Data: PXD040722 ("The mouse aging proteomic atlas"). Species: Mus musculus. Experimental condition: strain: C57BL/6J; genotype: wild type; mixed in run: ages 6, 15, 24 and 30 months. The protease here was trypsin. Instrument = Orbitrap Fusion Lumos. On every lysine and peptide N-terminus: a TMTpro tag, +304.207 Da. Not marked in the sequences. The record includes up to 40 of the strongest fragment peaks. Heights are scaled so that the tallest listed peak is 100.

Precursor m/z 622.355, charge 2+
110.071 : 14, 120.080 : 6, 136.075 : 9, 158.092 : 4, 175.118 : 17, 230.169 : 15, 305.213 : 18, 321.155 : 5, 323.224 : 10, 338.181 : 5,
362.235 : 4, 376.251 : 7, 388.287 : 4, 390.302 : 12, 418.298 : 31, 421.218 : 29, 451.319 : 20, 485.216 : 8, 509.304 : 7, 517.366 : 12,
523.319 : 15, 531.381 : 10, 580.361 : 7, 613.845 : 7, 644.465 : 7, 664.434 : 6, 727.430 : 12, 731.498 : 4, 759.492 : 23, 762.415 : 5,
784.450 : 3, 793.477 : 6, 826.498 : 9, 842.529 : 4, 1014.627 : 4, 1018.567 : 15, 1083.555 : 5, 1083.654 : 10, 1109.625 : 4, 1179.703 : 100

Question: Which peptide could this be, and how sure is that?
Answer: LLLDM(ox)YR
Confidence in the match: fairly confident, 90%
Competing matches: IILDM(ox)YR (doubtful, 10%)
Leucine and isoleucine cannot be told apart here.

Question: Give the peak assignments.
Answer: 136.075 Y immonium | 158.092 y1-NH3 | 175.118 y1 | 305.213 cleaved tag | 321.155 y2-NH3 | 338.181 y2 | 390.302 a1 | 418.298 b1 | 421.218 y3-CH4SO | 485.216 y3 | 531.381 b2 | 613.845 precursor-NH3^2 | 644.465 b3 | 731.498 a4 | 759.492 b4 | 762.415 y6-CH4SO | 842.529 b5-CH4SO

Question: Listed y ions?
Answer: y1, y2 and y3.

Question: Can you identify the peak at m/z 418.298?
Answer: m/z: 418.298 | Ion: b1 | Description: the first residue (L), charge 1+

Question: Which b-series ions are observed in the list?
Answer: b1, b2, b3 and b4.